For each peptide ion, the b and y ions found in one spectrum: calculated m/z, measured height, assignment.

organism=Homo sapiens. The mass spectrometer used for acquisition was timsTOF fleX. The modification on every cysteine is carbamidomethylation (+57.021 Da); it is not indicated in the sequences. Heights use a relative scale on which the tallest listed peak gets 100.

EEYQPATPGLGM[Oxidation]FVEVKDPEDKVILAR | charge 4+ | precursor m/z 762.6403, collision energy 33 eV
  MZ: 472.324 | y: 64 | annotation: y(4)
  MZ: 520.809 | y: 67 | annotation: y(9)++
  MZ: 550.214 | y: 92 | annotation: b(4)
  MZ: 571.393 | y: 27 | annotation: y(5)
  MZ: 642.370 | y: 80 | annotation: y(11)++
  MZ: 647.267 | y: 34 | annotation: b(5)
  MZ: 699.488 | y: 28 | annotation: y(6)
  MZ: 756.425 | y: 100 | annotation: y(13)++
  MZ: 814.515 | y: 60 | annotation: y(7)
  MZ: 819.352 | y: 25 | annotation: b(7)
  MZ: 879.493 | y: 65 | annotation: y(15)++
  MZ: 981.522 | y: 97 | annotation: y(17)++
  MZ: 1040.610 | y: 30 | annotation: y(9)
  MZ: 1115.101 | y: 70 | annotation: y(20)++
  MZ: 1155.637 | y: 49 | annotation: y(10)
  MZ: 1249.670 | y: 72 | annotation: y(23)++

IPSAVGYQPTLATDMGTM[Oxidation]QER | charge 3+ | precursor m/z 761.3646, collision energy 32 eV
  MZ: 216.614 | y: 4 | annotation: y(3)++
  MZ: 304.162 | y: 26 | annotation: y(2)
  MZ: 432.220 | y: 26 | annotation: y(3)
  MZ: 434.686 | y: 90 | annotation: y(7)++
  MZ: 468.282 | y: 26 | annotation: b(5)
  MZ: 525.303 | y: 21 | annotation: b(6)
  MZ: 542.724 | y: 27 | annotation: y(9)++
  MZ: 578.242 | y: 4 | annotation: y(10)++
  MZ: 579.255 | y: 39 | annotation: y(4)
  MZ: 634.784 | y: 35 | annotation: y(11)++
  MZ: 680.303 | y: 20 | annotation: y(5)
  MZ: 688.366 | y: 27 | annotation: b(7)
  MZ: 733.834 | y: 33 | annotation: y(13)++
  MZ: 737.325 | y: 100 | annotation: y(6)
  MZ: 816.425 | y: 57 | annotation: b(8)
  MZ: 868.365 | y: 44 | annotation: y(7)
  MZ: 913.478 | y: 17 | annotation: b(9)
  MZ: 983.392 | y: 28 | annotation: y(8)
  MZ: 1014.525 | y: 26 | annotation: b(10)
  MZ: 1084.440 | y: 22 | annotation: y(9)
  MZ: 1127.609 | y: 32 | annotation: b(11)
  MZ: 1155.477 | y: 65 | annotation: y(10)
  MZ: 1198.647 | y: 20 | annotation: b(12)
  MZ: 1268.561 | y: 10 | annotation: y(11)
  MZ: 1299.694 | y: 11 | annotation: b(13)
  MZ: 1414.721 | y: 17 | annotation: b(14)
  MZ: 1545.762 | y: 21 | annotation: b(15)

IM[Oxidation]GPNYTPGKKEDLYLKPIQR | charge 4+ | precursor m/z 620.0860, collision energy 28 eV
  MZ: 513.314 | y: 40 | annotation: y(4)
  MZ: 515.824 | y: 73 | annotation: y(8)++
  MZ: 641.409 | y: 32 | annotation: y(5)
  MZ: 842.991 | y: 51 | annotation: y(14)++
  MZ: 917.557 | y: 60 | annotation: y(7)
  MZ: 918.964 | y: 100 | annotation: b(16)++
  MZ: 1080.594 | y: 9 | annotation: y(18)++
  MZ: 1145.668 | y: 11 | annotation: y(9)

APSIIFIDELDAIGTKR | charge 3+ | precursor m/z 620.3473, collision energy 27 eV
  MZ: 323.206 | y: 55 | annotation: y(6)++
  MZ: 369.213 | y: 45 | annotation: b(4)
  MZ: 404.262 | y: 50 | annotation: y(3)
  MZ: 461.283 | y: 70 | annotation: y(4)
  MZ: 482.297 | y: 78 | annotation: b(5)
  MZ: 501.783 | y: 94 | annotation: y(9)++
  MZ: 559.296 | y: 68 | annotation: y(10)++
  MZ: 574.367 | y: 10 | annotation: y(5)
  MZ: 629.366 | y: 38 | annotation: b(6)
  MZ: 645.404 | y: 35 | annotation: y(6)
  MZ: 689.372 | y: 63 | annotation: y(12)++
  MZ: 745.914 | y: 100 | annotation: y(13)++
  MZ: 760.431 | y: 48 | annotation: y(7)
  MZ: 802.456 | y: 68 | annotation: y(14)++
  MZ: 845.972 | y: 67 | annotation: y(15)++
  MZ: 986.519 | y: 32 | annotation: b(9)
  MZ: 1099.603 | y: 33 | annotation: b(10)
  MZ: 1117.585 | y: 46 | annotation: y(10)

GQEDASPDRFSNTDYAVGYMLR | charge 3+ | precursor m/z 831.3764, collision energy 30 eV
  MZ: 501.194 | y: 56 | annotation: b(5)
  MZ: 552.241 | y: 73 | annotation: b(10)++
  MZ: 582.307 | y: 59 | annotation: y(4)
  MZ: 588.226 | y: 100 | annotation: b(6)
  MZ: 639.328 | y: 36 | annotation: y(5)
  MZ: 652.779 | y: 70 | annotation: b(12)++
  MZ: 685.279 | y: 43 | annotation: b(7)
  MZ: 703.303 | y: 9 | annotation: b(13)++
  MZ: 738.397 | y: 40 | annotation: y(6)
  MZ: 760.816 | y: 66 | annotation: b(14)++
  MZ: 800.306 | y: 20 | annotation: b(8)
  MZ: 809.434 | y: 56 | annotation: y(7)
  MZ: 842.348 | y: 39 | annotation: b(15)++
  MZ: 877.866 | y: 66 | annotation: b(16)++
  MZ: 927.400 | y: 81 | annotation: b(17)++
  MZ: 952.952 | y: 61 | annotation: y(16)++
  MZ: 956.407 | y: 72 | annotation: b(9)
  MZ: 972.497 | y: 44 | annotation: y(8)
  MZ: 996.468 | y: 65 | annotation: y(17)++
  MZ: 1031.986 | y: 63 | annotation: y(18)++
  MZ: 1087.524 | y: 26 | annotation: y(9)
  MZ: 1089.500 | y: 61 | annotation: y(19)++
  MZ: 1188.572 | y: 21 | annotation: y(10)

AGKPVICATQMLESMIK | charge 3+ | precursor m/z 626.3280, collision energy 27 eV
  MZ: 257.161 | y: 19 | annotation: b(3)
  MZ: 260.197 | y: 22 | annotation: y(2)
  MZ: 354.214 | y: 32 | annotation: b(4)
  MZ: 363.702 | y: 35 | annotation: b(7)++
  MZ: 399.221 | y: 37 | annotation: b(8)++
  MZ: 426.222 | y: 29 | annotation: y(7)++
  MZ: 449.744 | y: 40 | annotation: b(9)++
  MZ: 453.282 | y: 28 | annotation: b(5)
  MZ: 478.269 | y: 18 | annotation: y(4)
  MZ: 490.251 | y: 36 | annotation: y(8)++
  MZ: 513.774 | y: 46 | annotation: b(10)++
  MZ: 540.775 | y: 32 | annotation: y(9)++
  MZ: 566.366 | y: 35 | annotation: b(6)
  MZ: 579.294 | y: 54 | annotation: b(11)++
  MZ: 607.312 | y: 66 | annotation: y(5)
  MZ: 635.836 | y: 22 | annotation: b(12)++
  MZ: 656.309 | y: 44 | annotation: y(11)++
  MZ: 700.357 | y: 22 | annotation: b(13)++
  MZ: 712.851 | y: 28 | annotation: y(12)++
  MZ: 720.396 | y: 77 | annotation: y(6)
  MZ: 726.397 | y: 22 | annotation: b(7)
  MZ: 743.873 | y: 22 | annotation: b(14)++
  MZ: 797.434 | y: 20 | annotation: b(8)
  MZ: 810.912 | y: 18 | annotation: y(14)++
  MZ: 851.437 | y: 100 | annotation: y(7)
  MZ: 874.959 | y: 28 | annotation: y(15)++
  MZ: 898.482 | y: 29 | annotation: b(9)
  MZ: 979.495 | y: 48 | annotation: y(8)
  MZ: 1026.540 | y: 25 | annotation: b(10)
  MZ: 1080.543 | y: 25 | annotation: y(9)
  MZ: 1151.580 | y: 9 | annotation: y(10)
  MZ: 1157.581 | y: 27 | annotation: b(11)

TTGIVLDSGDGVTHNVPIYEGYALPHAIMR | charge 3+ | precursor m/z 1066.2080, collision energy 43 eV
  MZ: 472.277 | y: 63 | annotation: b(5)
  MZ: 564.803 | y: 56 | annotation: y(10)++
  MZ: 585.361 | y: 47 | annotation: b(6)
  MZ: 700.388 | y: 37 | annotation: b(7)
  MZ: 724.392 | y: 65 | annotation: y(6)
  MZ: 783.892 | y: 57 | annotation: b(16)++
  MZ: 787.420 | y: 26 | annotation: b(8)
  MZ: 815.924 | y: 53 | annotation: y(14)++
  MZ: 837.476 | y: 81 | annotation: y(7)
  MZ: 908.513 | y: 44 | annotation: y(8)
  MZ: 959.468 | y: 74 | annotation: b(10)
  MZ: 970.492 | y: 100 | annotation: b(19)++
  MZ: 991.009 | y: 65 | annotation: y(17)++
  MZ: 1035.013 | y: 54 | annotation: b(20)++
  MZ: 1063.524 | y: 54 | annotation: b(21)++
  MZ: 1071.577 | y: 33 | annotation: y(9)
  MZ: 1115.558 | y: 54 | annotation: b(12)
  MZ: 1119.578 | y: 71 | annotation: y(20)++
  MZ: 1128.598 | y: 24 | annotation: y(10)
  MZ: 1237.116 | y: 27 | annotation: b(24)++
  MZ: 1249.118 | y: 65 | annotation: y(23)++
  MZ: 1257.641 | y: 47 | annotation: y(11)
  MZ: 1306.632 | y: 57 | annotation: y(24)++
  MZ: 1363.174 | y: 89 | annotation: y(25)++
  MZ: 1412.708 | y: 57 | annotation: y(26)++